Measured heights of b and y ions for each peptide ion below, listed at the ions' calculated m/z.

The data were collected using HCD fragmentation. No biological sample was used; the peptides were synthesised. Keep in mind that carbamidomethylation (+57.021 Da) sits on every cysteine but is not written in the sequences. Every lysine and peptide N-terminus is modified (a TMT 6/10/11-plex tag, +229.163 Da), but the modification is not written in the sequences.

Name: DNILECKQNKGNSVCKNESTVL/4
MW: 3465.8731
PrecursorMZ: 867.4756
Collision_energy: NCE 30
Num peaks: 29
231.170 20 y2
345.197 50 b1
459.240 20 b2
572.324 25 b3
644.371 20 b10³⁺
663.378 5 b11³⁺
666.373 20 b7²⁺
685.408 15 b4
701.393 35 b12³⁺
730.403 50 b8²⁺
763.426 100 b14³⁺
787.424 20 b9²⁺
814.451 30 b5
885.150 20 y17³⁺
935.856 15 b16³⁺
947.527 5 y13²⁺
965.859 15 y19³⁺
1003.554 10 y20³⁺
1004.549 10 y14²⁺
1016.884 15 b18³⁺
1019.593 10 y7
1041.568 10 y21³⁺
1045.895 10 b19³⁺
1051.585 15 b12²⁺
1068.578 10 y15²⁺
1079.577 15 b20³⁺
1179.624 20 y8
1365.724 5 y10
1536.789 5 y12

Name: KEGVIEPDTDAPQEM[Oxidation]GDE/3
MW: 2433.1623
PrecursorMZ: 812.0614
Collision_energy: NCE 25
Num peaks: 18
148.060 2 y1
263.087 1 y2
436.784 1 b4²⁺
467.144 7 y4
493.326 4 b5²⁺
557.847 14 b6²⁺
596.187 3 y5
663.887 8 b8²⁺
714.411 3 b9²⁺
771.924 40 b10²⁺
807.443 100 b11²⁺
821.298 20 y7
855.969 2 b12²⁺
892.335 2 y8
919.999 11 b13²⁺
984.520 10 b14²⁺
1058.038 2 b15²⁺
1114.687 2 b6

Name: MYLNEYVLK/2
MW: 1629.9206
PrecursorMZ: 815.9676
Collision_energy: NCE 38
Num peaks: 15
361.211 100 b1
376.276 90 y1
489.360 61 y2
524.274 65 b2
588.428 26 y3
637.358 26 b3
751.401 13 b4
751.492 13 y4
880.444 31 b5
994.577 13 y6
1043.507 25 b6
1107.661 8 y7
1142.575 16 b7
1255.659 6 b8
1270.724 7 y8

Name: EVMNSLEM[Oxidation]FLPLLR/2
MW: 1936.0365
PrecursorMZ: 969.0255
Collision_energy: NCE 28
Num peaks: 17
175.119 71 y1
288.203 7 y2
359.213 100 b1
458.281 86 b2
498.340 86 y4
589.322 50 b3
611.424 21 y5
703.365 36 b4
758.492 14 y6
790.397 29 b5
905.528 21 y7
1032.523 29 b7
1234.686 7 y10
1326.627 7 b9
1348.729 7 y11
1439.711 14 b10
1479.770 7 y12

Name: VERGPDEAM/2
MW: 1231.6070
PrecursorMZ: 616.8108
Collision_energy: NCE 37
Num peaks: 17
150.058 13 y1
221.095 6 y2
329.239 7 b1
336.206 4 b4²⁺
384.732 1 b5²⁺
442.245 100 b6²⁺
458.281 9 b2
506.767 33 b7²⁺
542.285 10 b8²⁺
562.218 2 y5
614.382 4 b3
619.239 2 y6
775.340 6 y7
883.484 5 b6
904.383 7 y8
1012.526 5 b7
1083.563 2 b8

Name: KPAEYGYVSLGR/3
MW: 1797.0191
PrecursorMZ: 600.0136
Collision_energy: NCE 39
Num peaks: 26
175.119 64 y1
232.140 13 y2
294.218 100 b1²⁺
342.744 9 b2²⁺
345.224 11 y3
378.263 24 b3²⁺
432.257 31 y4
442.784 81 b4²⁺
524.316 20 b5²⁺
531.325 25 y5
552.826 72 b6²⁺
587.428 40 b1
634.358 54 b7²⁺
683.892 20 b8²⁺
694.388 11 y6
727.408 13 b9²⁺
751.410 33 y7
755.518 2 b3
812.461 8 b11²⁺
884.561 5 b4
914.473 26 y8
1043.516 9 y9
1104.645 4 b6
1114.553 8 y10
1211.605 54 y11
1267.709 2 b7

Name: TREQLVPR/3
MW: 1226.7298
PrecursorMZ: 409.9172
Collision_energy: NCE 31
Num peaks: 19
136.589 4 y2²⁺
175.119 59 y1
186.124 4 y3²⁺
244.163 21 b2²⁺
272.172 93 y2
308.684 20 b3²⁺
331.218 8 b1
371.240 58 y3
372.714 29 b4²⁺
429.256 53 b5²⁺
449.267 6 y7²⁺
478.790 100 b6²⁺
484.324 53 y4
612.383 22 y5
616.362 20 b3
741.425 15 y6
744.420 2 b4
857.504 11 b5
956.573 4 b6

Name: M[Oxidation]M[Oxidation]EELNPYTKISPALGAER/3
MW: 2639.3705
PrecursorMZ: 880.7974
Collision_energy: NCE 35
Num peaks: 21
175.119 69 y1
377.206 12 b1
432.220 19 y4
545.304 6 y5
635.888 25 y10²⁺
686.411 25 y11²⁺
713.394 56 y7
800.426 100 y8
816.470 100 y13²⁺
864.441 12 b10²⁺
873.491 25 y14²⁺
913.510 44 y9
930.033 19 y15²⁺
994.554 19 y16²⁺
1009.453 12 b6
1059.076 19 y17²⁺
1133.597 6 b16²⁺
1169.115 12 b17²⁺
1270.768 19 y10
1371.816 25 y11
1631.932 12 y13

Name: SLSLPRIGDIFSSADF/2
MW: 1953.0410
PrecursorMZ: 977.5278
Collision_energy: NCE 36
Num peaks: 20
166.086 7 y1
281.113 11 y2
317.202 25 b1
430.286 15 b2
517.318 24 b3
527.335 4 b8²⁺
584.848 97 b9²⁺
630.402 31 b4
641.390 4 b10²⁺
714.924 10 b11²⁺
758.440 13 b12²⁺
801.956 18 b13²⁺
837.475 12 b14²⁺
883.556 3 b6
894.988 100 b15²⁺
1168.689 18 b9
1227.600 3 y11
1324.653 18 y12
1437.737 4 y13
1524.769 8 y14

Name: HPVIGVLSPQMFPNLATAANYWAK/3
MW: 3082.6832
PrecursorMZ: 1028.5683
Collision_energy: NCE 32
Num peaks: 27
367.229 69 b1
376.276 77 y1
416.766 23 b6²⁺
447.313 46 y2
516.824 46 b8²⁺
563.350 15 b3
565.350 15 b9²⁺
629.379 100 b10²⁺
633.392 69 y3
676.434 15 b4
694.900 62 b11²⁺
733.456 15 b5
768.434 23 b12²⁺
774.922 23 y12²⁺
796.456 46 y4
832.524 38 b6
873.982 15 b14²⁺
910.498 54 y5
945.608 46 b7
981.536 62 y6
1032.640 92 b8
1052.573 38 y7
1153.620 54 y8
1224.657 38 y9
1388.792 15 b11
1535.861 38 b12
1548.837 31 y12

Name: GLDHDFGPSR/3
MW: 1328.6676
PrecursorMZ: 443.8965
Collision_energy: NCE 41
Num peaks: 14
175.119 15 y1
262.151 2 y2
287.192 11 b1
326.684 13 b4²⁺
359.204 6 y3
384.198 12 b5²⁺
400.276 14 b2
416.225 22 y4
486.243 1 b7²⁺
515.303 100 b3
563.294 28 y5
678.321 9 y6
767.389 1 b5
815.379 1 y7

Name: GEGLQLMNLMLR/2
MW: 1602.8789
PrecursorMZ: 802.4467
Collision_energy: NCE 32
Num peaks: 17
175.119 100 y1
287.192 17 b1
416.234 67 b2
473.256 33 b3
586.340 33 b4
714.398 67 b5
777.411 17 y6
827.482 67 b6
890.495 17 y7
958.523 33 b7
1018.554 33 y8
1072.566 33 b8
1185.650 33 b9
1188.659 50 y10
1316.690 33 b10
1317.702 33 y11
1429.774 33 b11

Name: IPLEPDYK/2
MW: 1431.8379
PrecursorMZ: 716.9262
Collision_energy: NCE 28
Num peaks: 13
343.254 100 b1
376.213 1 y4²⁺
376.276 4 y1
440.307 1 b2
539.339 27 y2
545.803 12 y7²⁺
553.391 3 b3
682.434 16 b4
751.419 29 y4
880.461 4 y5
894.513 12 b6
993.545 1 y6
1090.598 64 y7